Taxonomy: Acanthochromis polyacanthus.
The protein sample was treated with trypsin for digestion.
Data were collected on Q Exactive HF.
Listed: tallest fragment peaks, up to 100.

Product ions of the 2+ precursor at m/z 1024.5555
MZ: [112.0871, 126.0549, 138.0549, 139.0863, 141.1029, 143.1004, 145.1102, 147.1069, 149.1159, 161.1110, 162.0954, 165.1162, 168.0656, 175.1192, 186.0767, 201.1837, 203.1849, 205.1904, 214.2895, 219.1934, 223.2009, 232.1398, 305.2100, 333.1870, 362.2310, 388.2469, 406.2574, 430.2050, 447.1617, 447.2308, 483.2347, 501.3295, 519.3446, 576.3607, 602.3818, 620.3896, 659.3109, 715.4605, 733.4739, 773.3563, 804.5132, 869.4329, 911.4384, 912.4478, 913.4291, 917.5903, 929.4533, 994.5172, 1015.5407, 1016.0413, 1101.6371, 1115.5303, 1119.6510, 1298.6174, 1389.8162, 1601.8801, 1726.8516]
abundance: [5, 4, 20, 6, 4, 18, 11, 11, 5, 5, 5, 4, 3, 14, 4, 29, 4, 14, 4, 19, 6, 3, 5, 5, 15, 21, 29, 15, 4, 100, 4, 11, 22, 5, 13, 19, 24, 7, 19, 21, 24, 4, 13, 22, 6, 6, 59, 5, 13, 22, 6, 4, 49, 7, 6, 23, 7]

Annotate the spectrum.
ion	m/z
imm R-NH3	112.0871
y1	175.1192
y2	232.1398
whole tag	305.2100
y3	333.1870
b1	406.2574
y4-NH3	430.2050
y4	447.2308
b2-H2O	501.3295
b2	519.3446
b3-H2O	602.3818
b3	620.3896
y6	659.3109
b4-H2O	715.4605
b4	733.4739
b5	804.5132
y9-H2O	911.4384
b6	917.5903
y9	929.4533
prec-H2O^2	1015.5407
prec-NH3^2	1016.0413
b8-H2O	1101.6371
b8	1119.6510
y13-NH3	1298.6174
b13	1601.8801

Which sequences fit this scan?
(itraq8)-TITIALSDGGRPDNTGR
Estimated probability: 99%

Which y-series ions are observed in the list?
y1, y2, y3, y4, y6 and y9.